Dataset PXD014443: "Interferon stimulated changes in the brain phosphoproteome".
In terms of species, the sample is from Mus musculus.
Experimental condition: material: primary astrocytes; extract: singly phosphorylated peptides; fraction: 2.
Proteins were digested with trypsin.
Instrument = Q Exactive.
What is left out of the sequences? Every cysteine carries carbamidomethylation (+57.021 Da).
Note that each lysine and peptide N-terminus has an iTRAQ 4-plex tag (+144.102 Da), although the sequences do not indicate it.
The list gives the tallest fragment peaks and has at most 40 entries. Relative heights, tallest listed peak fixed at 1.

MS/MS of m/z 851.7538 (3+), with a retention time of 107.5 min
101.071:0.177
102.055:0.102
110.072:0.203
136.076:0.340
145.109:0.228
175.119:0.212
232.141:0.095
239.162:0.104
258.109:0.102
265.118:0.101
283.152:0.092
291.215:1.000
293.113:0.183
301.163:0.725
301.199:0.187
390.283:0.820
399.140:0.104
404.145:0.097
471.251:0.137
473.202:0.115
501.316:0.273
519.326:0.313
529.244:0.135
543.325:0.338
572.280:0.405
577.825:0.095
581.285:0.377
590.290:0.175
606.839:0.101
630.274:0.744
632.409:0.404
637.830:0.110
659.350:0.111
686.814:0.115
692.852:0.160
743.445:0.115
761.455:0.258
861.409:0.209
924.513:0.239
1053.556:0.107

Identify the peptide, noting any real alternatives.
1) SS[Phospho]PKSSDSDLQEYELEVK (confidence 90%)

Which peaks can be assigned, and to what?
101.071 immonium Q; 102.055 immonium E; 136.076 immonium Y; 145.109 whole tag; 232.141 b1; 258.109 internal-QE; 265.118 internal-EY-CO; 291.215 y1; 293.113 internal-EY; 301.163 b2-H3PO4; 390.283 y2; 399.140 b2; 501.316 y3-H2O; 519.326 y3; 529.244 b7++; 581.285 b9-H3PO4++; 630.274 b9++; 632.409 y4; 637.830 b10-H3PO4++; 659.350 internal-PKSSD; 686.814 b10++; 743.445 y5-H2O; 761.455 y5; 924.513 y6; 1053.556 y7

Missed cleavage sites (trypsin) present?
1 left uncut: after K4.

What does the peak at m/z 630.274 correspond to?
m/z 630.274 is due to b9++, that is, the first 9 residues (SSPKSSDSD), charge 2+.

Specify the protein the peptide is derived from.
Fibronectin type III domain-containing protein 3B (Fndc3b, Q6NWW9), residues 256 to 273.